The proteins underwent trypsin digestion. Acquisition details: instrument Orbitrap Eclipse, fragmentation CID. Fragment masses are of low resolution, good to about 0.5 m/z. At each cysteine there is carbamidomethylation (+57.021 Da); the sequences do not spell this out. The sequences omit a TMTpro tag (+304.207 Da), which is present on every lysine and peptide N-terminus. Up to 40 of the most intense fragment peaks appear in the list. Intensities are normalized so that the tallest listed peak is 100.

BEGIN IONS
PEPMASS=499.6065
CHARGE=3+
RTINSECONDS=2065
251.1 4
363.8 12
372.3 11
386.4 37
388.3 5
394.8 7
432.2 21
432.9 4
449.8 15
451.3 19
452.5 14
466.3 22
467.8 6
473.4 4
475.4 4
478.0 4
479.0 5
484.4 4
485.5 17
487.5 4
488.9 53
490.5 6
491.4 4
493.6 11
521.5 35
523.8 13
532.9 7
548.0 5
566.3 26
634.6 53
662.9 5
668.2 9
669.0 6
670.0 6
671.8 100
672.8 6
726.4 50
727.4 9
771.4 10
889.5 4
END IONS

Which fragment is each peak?
451.3 (y1), 566.3 (y2), 726.4 (y3), 363.8 (y3^2), 432.2 (y4^2), 488.9 (y5^2), 521.5 (b2), 771.4 (b4), 386.4 (b4^2), 466.3 (b5^2), 523.8 (b6^2), 493.6 (precursor-H2O^3), 727.4 (y3 isotope)

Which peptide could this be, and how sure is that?
#1 SELHCDK, confident

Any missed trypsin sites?
No site was missed.

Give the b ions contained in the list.
b2, b4, b5 and b6.

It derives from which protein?
Hemoglobin subunit beta-H1 (Hbb-bh1, P04444), residues 90 to 96 (other genes whose proteins hold it: 10).

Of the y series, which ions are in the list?
y1, y2, y3, y4 and y5.